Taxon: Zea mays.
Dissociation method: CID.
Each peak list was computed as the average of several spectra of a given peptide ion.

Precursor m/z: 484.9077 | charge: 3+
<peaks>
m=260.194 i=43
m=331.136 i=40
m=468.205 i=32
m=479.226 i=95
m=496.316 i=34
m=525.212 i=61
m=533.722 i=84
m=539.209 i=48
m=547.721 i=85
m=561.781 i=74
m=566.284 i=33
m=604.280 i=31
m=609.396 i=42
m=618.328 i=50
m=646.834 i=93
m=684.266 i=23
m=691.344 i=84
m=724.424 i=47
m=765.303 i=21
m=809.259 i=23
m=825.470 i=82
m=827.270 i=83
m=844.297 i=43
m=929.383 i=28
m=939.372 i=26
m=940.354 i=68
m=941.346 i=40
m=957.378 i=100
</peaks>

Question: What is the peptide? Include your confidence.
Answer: C[Carbamidomethyl]GIC[Carbamidomethyl]HTDLHVIK [near certain]

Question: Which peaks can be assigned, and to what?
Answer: y2 260.194 | y4 496.316 | y5 609.396 | y6 724.424 | y7 825.470 | y9 2+ 561.781 | y10 2+ 618.328 | y11 2+ 646.834 | b3 331.136 | b7 844.297 | b8 957.378 | b9 2+ 547.721 | b8-H2O 939.372 | a8 929.383 | p-NH3 3+ 479.226

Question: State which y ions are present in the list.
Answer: y2, y4, y5, y6, y7, y9, y10 and y11.

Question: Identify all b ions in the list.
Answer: b3, b7, b8 and b9.